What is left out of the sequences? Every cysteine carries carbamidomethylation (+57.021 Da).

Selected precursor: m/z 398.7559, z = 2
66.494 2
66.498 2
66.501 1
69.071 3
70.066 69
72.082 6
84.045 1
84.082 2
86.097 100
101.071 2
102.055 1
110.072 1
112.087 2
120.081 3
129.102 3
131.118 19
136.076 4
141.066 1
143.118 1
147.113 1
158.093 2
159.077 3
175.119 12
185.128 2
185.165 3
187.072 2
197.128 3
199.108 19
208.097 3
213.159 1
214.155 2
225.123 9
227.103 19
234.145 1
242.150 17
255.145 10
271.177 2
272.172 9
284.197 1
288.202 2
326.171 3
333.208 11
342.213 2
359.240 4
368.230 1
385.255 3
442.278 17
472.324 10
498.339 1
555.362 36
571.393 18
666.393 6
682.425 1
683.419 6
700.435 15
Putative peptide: IQLGLPR
Estimated probability: 90%
Matched intensity: 64%
Bond coverage: 6 of 6
Order not shown by the fragments: none
Fragment matches: imm(P) (70.066), imm(Q-NH3) (84.045), imm(L/I) (86.097), imm(Q) (101.071), imm(R-NH3) (112.087), y1-NH3 (158.093), y1 (175.119), a2 (214.155), b2-NH3 (225.123), b2 (242.150), y2-NH3 (255.145), y2 (272.172), internal-LGL (284.197), y6++ (342.213), y3-NH3 (368.230), y3 (385.255), y4 (442.278), y5 (555.362), y6-NH3 (666.393), y6 (683.419)

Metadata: The sample originates from Myxococcus xanthus DK 1622. The peptides result from digestion with trypsin. The data come from Q Exactive.